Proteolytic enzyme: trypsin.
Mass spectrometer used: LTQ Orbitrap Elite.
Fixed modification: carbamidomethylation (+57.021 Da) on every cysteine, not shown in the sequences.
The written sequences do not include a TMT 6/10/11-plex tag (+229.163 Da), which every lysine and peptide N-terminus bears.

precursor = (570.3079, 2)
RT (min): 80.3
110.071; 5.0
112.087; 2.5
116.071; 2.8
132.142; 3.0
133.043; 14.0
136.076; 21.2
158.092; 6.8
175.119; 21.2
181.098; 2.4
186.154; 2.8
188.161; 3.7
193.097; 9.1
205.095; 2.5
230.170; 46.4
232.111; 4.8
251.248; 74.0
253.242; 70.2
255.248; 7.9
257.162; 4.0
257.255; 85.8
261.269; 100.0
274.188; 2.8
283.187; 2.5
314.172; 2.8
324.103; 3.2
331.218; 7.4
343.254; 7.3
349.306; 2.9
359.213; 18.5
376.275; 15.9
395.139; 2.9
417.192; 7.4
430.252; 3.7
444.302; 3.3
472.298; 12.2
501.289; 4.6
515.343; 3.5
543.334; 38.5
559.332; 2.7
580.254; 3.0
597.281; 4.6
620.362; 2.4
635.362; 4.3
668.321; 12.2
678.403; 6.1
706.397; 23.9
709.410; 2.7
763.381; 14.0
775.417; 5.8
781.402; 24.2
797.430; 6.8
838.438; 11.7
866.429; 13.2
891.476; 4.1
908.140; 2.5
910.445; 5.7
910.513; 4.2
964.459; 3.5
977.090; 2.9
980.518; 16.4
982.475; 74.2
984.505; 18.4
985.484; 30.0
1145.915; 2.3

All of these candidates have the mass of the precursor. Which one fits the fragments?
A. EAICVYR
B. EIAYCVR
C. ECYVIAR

The answer is EIAYCVR, option B. Count the b and y ions that match: 6 for A, 10 for B and 3 for C.

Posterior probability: 99%
Peak labels:
m/z 230.170: cleaved tag
m/z 543.334: b3
m/z 781.402: y6
m/z 706.397: b4
m/z 136.076: immonium Y
m/z 175.119: y1
m/z 359.213: b1
m/z 133.043: immonium C(cam)
m/z 866.429: b5
m/z 668.321: y5
m/z 472.298: b2
m/z 838.438: a5
m/z 331.218: a1
m/z 417.192: y3-NH3
m/z 158.092: y1-NH3
m/z 678.403: a4
m/z 597.281: y4
m/z 257.162: y2-NH3
m/z 515.343: a3
m/z 444.302: a2
m/z 580.254: y4-NH3
m/z 395.139: AYC internal
m/z 274.188: y2
m/z 112.087: immonium R-NH3